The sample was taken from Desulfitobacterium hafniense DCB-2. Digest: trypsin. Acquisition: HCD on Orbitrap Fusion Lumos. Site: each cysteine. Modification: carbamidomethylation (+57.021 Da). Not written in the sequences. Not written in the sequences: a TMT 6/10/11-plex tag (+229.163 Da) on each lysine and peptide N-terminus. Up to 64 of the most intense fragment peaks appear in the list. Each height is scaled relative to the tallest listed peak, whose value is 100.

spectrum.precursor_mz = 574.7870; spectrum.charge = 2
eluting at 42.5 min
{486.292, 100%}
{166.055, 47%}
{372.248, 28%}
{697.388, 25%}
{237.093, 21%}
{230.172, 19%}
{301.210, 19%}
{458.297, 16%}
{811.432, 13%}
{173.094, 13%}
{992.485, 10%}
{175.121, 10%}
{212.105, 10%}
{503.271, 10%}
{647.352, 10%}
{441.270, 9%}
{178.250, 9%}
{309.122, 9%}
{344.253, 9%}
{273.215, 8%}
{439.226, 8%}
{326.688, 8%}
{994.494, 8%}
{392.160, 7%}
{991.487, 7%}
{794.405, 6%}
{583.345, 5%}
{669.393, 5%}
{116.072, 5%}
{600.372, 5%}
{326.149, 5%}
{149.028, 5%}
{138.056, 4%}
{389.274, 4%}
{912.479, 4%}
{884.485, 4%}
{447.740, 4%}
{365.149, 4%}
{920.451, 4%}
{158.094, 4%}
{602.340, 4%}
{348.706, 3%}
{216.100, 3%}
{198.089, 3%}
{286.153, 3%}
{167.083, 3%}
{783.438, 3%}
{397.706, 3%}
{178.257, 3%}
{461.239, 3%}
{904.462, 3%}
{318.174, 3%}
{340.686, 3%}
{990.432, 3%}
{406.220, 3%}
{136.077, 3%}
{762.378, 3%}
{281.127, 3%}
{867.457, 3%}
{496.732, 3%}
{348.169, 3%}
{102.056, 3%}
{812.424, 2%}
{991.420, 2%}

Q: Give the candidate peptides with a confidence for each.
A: AANPNNTAM(ox)
Match confidence: 99%

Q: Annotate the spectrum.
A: y1-CH4SO+ (102.056) | y1+ (166.055) | y2-CH4SO+ (173.094) | int. NT-H2O (198.089) | int. NP (212.105) | int. NT (216.100) | intact tag (230.172) | y2+ (237.093) | a1+ (273.215) | b1+ (301.210) | int. NPN (326.149) | a2+ (344.253) | b2+ (372.248) | a3+ (458.297) | b3+ (486.292) | b4+ (583.345) | a5+ (669.393) | b5+ (697.388) | a6+ (783.438) | b6-NH3+ (794.405) | b6+ (811.432) | a7+ (884.485) | b7+ (912.479)